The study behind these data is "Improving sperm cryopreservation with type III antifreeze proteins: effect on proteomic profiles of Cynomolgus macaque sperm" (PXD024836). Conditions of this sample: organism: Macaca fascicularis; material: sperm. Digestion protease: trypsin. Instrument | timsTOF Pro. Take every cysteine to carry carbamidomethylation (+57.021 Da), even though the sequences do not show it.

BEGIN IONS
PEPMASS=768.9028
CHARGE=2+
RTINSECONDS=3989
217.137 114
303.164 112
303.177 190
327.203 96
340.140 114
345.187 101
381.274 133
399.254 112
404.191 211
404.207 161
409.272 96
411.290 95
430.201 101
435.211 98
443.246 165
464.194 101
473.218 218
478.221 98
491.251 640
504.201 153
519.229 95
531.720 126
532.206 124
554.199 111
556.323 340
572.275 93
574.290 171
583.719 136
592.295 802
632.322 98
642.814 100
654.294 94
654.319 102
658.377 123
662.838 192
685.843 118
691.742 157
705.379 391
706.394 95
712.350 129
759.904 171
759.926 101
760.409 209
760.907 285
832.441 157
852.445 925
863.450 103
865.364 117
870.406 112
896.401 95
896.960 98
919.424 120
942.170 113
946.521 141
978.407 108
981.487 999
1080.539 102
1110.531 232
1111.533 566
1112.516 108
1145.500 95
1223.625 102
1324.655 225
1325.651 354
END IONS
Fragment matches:
ion	m/z
y8	981.487
y7	852.445
y5	592.295
y4	491.251
y6	705.379
y11 isotope	1325.651
b5	556.323
prec-NH3++ isotope	760.907
y9	1110.531
y11	1324.655
internal TLEE	473.218
prec-NH3++	760.409
y11++	662.838
y2	303.177
y5-H2O	574.290
prec-H2O++	759.904
internal VTLE	443.246
b7	832.441
y11-NH3++	654.319
y10	1223.625
b4-H2O	409.272
Interpretation: LVTLEEFLTSTQR
Certainty: 90%
Competing matches: none
Mods: none | Elemental formula: C68H113N17O23 | Calculated mass: 1535.8195 Da | Precursor error: -18.5 ppm | Bond coverage: 9 of 12 | Order taken from the database: L1-V2, S10-T11, Q12-R13